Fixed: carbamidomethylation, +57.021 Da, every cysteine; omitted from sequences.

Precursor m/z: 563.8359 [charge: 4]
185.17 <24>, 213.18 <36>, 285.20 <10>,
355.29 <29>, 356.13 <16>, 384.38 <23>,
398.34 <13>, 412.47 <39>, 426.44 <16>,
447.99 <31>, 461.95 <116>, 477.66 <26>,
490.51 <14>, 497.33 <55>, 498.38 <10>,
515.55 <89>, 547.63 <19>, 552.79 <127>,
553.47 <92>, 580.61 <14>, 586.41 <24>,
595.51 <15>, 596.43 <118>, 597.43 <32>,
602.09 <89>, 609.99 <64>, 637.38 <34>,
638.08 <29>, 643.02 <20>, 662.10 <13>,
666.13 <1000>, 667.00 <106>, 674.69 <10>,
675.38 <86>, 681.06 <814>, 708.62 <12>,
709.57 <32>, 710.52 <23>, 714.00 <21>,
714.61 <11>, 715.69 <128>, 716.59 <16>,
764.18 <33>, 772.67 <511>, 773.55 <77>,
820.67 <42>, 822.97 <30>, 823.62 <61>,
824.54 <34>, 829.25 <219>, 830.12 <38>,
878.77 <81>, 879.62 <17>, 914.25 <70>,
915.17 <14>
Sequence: LVGGVAVINVGAVTEVELKEKK
Posterior probability: 99%
PTMs: none
Elemental formula: C101H178N26O31
Calculated monoisotopic mass: 2251.3151 Da
Error: -0.3 ppm
Share of listed intensity explained: 77%
Protein's organism: Borreliella burgdorferi
Explained peaks: 602.09: y10++; 637.38: y11++; 666.13: y12++; 715.69: y13++; 772.67: y14++; 515.55: y14+++; 829.25: y15++; 553.47: y15+++; 878.77: y16++; 914.25: y17++; 681.06: y20+++; 213.18: b2; 497.33: b6; 596.43: b7; 709.57: b8; 823.62: b9; 461.95: b10++; 185.17: a2; 498.38: b6 iso1; 597.43: b7 iso1; 824.54: b9 iso1

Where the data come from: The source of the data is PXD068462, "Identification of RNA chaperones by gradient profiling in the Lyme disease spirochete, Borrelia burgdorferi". Source species: Borreliella burgdorferi. The enzyme used for digestion was trypsin. The instrument in this experiment was LTQ Orbitrap Velos; ions were fragmented by CID. Fragment tolerance: 0.5 m/z.